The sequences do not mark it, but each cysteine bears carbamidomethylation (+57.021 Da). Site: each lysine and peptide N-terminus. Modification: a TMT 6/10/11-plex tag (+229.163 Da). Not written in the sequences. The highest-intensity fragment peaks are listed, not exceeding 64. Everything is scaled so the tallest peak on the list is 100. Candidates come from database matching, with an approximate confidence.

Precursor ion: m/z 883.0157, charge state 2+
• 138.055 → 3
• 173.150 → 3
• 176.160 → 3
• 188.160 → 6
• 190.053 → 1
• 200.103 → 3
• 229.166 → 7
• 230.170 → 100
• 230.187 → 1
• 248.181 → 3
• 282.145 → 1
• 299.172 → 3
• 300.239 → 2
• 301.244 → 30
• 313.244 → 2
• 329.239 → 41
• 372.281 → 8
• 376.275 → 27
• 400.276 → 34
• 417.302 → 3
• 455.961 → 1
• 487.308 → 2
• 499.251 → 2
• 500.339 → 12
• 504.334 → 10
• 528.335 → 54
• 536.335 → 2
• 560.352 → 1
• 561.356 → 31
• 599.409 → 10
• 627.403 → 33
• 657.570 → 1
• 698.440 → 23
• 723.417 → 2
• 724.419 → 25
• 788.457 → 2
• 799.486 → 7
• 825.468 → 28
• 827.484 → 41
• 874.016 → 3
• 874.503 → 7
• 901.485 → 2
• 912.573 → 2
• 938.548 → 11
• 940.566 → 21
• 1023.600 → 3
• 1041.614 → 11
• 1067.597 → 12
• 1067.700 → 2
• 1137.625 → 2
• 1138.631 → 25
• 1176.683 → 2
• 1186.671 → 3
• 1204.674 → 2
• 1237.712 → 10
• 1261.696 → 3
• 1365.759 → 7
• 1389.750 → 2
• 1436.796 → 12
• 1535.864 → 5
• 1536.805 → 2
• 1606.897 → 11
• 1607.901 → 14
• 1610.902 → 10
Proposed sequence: VAQVAEITYGQK
Estimated confidence: confident
Calculated mass: 1764.0187 Da; Bonds covered: 11 of 11; Protein: Erlin-2 (ERLIN2, O94905); Measured neutral mass: 1764.017 Da; Order taken from the database: none
Identified fragments: [(376.275, "y1"), (504.334, "y2"), (561.356, "y3"), (724.419, "y4"), (825.468, "y5"), (938.548, "y6"), (1067.597, "y7"), (1138.631, "y8"), (1365.759, "y10"), (1436.796, "y11"), (329.239, "b1"), (400.276, "b2"), (528.335, "b3"), (627.403, "b4"), (698.440, "b5"), (827.484, "b6"), (940.566, "b7"), (1041.614, "b8"), (1204.674, "b9"), (1261.696, "b10"), (1389.750, "b11"), (487.308, "y2-NH3"), (1023.600, "b8-H2O"), (1186.671, "b9-H2O"), (301.244, "a1"), (372.281, "a2"), (500.339, "a3"), (599.409, "a4"), (799.486, "a6"), (912.573, "a7"), (1176.683, "a9"), (874.016, "precursor-H2O++"), (874.503, "precursor-NH3++"), (200.103, "AQ internal"), (299.172, "AQV internal"), (230.170, "whole tag")]

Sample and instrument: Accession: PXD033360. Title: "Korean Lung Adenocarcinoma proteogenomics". The biological source of the sample is Homo sapiens. Sample details: material: lung tissue; clinical group: never-smoker lung adenocarcinoma without EGFR or ALK alteration; extract: tryptic peptides, high-pH reversed-phase fraction, global proteome; fraction: 7. Proteins were cut into peptides with trypsin. Precursors were fragmented using HCD; instrument: Q Exactive.